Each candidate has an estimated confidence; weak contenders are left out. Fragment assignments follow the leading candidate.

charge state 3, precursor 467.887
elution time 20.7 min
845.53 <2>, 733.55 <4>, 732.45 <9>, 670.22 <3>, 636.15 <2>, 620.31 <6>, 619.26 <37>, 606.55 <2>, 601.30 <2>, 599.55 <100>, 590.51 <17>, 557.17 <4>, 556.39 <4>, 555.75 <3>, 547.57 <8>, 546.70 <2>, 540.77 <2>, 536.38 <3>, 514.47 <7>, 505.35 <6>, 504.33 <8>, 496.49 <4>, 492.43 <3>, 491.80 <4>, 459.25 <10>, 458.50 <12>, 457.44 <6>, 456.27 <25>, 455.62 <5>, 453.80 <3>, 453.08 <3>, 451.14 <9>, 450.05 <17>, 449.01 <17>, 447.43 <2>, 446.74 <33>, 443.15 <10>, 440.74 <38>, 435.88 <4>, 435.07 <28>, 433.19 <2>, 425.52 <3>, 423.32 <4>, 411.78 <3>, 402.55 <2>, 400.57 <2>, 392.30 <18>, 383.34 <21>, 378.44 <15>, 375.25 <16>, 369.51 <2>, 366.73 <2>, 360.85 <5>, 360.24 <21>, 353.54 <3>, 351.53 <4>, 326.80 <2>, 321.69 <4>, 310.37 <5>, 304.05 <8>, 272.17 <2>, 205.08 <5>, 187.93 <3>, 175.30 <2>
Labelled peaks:
- 599.55: y10++
- 440.74: b8-H2O++
- 619.26: y5
- 383.34: b7-H2O++
- 392.30: b7++
- 590.51: y10-H2O++
- 375.25: y3
- 732.45: y6
- 504.33: y4
- 304.05: y2
- 514.47: b9++
- 620.31: y5 isotope
- 205.08: b2
- 733.55: y6 isotope
- 491.80: y8++
- 423.32: y7++
- 670.22: b6
- 175.30: y1
- 601.30: y5-H2O
- 845.53: y7
Proposed sequence: GM[Oxidation]SQHILDEAER, probability 99%
Chemical formula: C56H92N18O22S; Matched intensity: 50%; Bond coverage: 9 of 11; From protein: CCT-beta (Tb11.42.0003, Q386W9); Residues: 376-387; Protein's organism: Trypanosoma brucei; Residues the ladder does not order: G1-M2, S3-Q4

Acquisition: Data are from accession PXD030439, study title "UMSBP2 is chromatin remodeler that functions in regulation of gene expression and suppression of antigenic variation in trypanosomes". Sample from Trypanosoma brucei. The study examines whether the Trypanosoma brucei zinc-finger protein UMSBP2 acts as a chromatin remodeler. Proteins binding UMSBP2 were captured from cell lysate on an affinity column carrying UMSBP2, eluted with high salt, separated by SDS-PAGE, and gel bands were identified by LC-MS/MS. Recorded for this sample: material: cell lysate; treatment: affinity pull-down with TbUMSBP2 bait; extract: high-salt eluate, SDS-PAGE gel band, tryptic digest. The enzyme used for digestion was trypsin. Acquisition: CID on LTQ Orbitrap. Fragments were measured at unit resolution, so match them within 0.5 m/z.